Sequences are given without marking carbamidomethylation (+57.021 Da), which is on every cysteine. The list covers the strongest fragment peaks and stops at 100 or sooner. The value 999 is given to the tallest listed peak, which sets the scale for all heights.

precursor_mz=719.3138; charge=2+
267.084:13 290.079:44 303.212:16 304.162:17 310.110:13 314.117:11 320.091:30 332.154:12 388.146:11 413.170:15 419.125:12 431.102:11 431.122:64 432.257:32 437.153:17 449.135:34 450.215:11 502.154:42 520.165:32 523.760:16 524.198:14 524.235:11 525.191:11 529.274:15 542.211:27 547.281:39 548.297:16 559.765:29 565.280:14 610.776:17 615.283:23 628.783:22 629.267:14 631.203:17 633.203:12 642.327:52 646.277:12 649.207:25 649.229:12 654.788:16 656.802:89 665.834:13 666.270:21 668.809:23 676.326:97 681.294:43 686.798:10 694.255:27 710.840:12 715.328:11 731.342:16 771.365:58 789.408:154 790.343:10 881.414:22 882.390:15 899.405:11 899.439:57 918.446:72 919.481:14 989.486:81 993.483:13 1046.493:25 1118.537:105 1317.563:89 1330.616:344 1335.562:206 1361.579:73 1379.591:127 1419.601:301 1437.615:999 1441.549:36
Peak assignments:
303.212	y2 +RK
432.257	y3 +E
547.281	y4 +D
676.326	y5 +E
789.408	y6 +L
918.446	y7 +E
989.486	y8 +A
1118.537	y9 +E
559.765	y9++
320.091	b2 +[+43.0058]-EM[+15.9949]
449.135	b3 +E
520.165	b4 +A
649.207	b5 +E
529.274	y4-H2O
431.122	b3-H2O
502.154	b4-H2O
631.203	b5-H2O
1437.615	p
Putative IDs: {"[+43.0058]-EM[+15.9949]EAELEDERK": 0.75}
Measured neutral mass: 1436.613 Da

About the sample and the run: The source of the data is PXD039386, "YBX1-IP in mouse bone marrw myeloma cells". Source organism: Mus musculus. The sample: material: bone marrow myeloma cells; treatment: immunoprecipitation with anti-YBX1 antibody; extract: YBX1 immunoprecipitate, in-gel trypsin digest. The proteins underwent trypsin digestion. Tandem mass spectra were obtained on Q Exactive HF by means of CID fragmentation.